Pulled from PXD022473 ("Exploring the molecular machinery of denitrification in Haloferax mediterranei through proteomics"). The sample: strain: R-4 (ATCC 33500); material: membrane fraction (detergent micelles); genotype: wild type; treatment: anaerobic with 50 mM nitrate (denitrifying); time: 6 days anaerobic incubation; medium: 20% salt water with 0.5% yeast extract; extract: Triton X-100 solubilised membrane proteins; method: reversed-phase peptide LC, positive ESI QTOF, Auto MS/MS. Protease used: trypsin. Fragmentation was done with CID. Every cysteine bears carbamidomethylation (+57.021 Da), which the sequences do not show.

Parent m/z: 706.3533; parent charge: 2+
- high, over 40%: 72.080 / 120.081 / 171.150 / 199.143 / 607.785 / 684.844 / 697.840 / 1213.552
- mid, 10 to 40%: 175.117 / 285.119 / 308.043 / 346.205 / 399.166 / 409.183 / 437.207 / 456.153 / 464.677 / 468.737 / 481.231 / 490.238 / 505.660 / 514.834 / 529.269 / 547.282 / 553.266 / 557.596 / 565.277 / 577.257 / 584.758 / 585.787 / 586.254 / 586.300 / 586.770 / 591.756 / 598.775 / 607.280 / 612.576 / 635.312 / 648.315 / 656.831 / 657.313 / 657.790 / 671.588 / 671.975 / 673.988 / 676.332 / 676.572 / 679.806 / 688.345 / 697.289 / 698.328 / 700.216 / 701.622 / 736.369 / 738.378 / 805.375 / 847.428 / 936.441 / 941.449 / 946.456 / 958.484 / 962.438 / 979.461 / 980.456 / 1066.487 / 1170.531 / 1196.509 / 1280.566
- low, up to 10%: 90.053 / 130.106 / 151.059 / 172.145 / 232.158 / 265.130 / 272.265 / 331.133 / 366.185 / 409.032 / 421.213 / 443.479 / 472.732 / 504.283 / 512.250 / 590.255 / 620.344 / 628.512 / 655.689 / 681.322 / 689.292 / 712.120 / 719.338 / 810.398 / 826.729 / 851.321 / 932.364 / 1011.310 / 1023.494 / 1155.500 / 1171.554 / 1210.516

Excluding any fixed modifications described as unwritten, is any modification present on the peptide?
Yes, it is modified: carbamylation on K7.

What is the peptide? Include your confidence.
  VVFSNEK(carb)QFDR [strong]

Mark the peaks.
{"72.080": "imm V", "120.081": "imm F", "171.150": "a2+", "175.117": "y1+", "199.143": "b2+", "437.207": "y3+", "481.231": "y7-H2O++", "490.238": "y7++", "529.269": "b5-H2O+", "547.282": "b5+", "553.266": "b9-NH3++", "565.277": "y4+", "598.775": "y9-NH3++", "607.280": "y9++", "648.315": "y10-NH3++", "656.831": "y10++", "676.332": "b6+", "697.840": "prec-NH3++", "719.338": "y5-NH3+", "736.369": "y5+", "847.428": "b7+", "962.438": "y7-NH3+", "979.461": "y7+", "1066.487": "y8+", "1213.552": "y9+"}

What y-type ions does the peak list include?
y1, y3, y4, y5, y7, y8, y9 and y10.

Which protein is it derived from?
4Fe-4S dicluster domain-containing protein (hdrD, I3R150), residues 71 to 81.

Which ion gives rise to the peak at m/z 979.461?
The peak at m/z 979.461 belongs to y7+, i.e. the last 7 residues (NEKQFDR), charge 1+.

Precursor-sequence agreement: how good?
Using the theoretical m/z of 706.3519, one obtains an error of +2.0 ppm.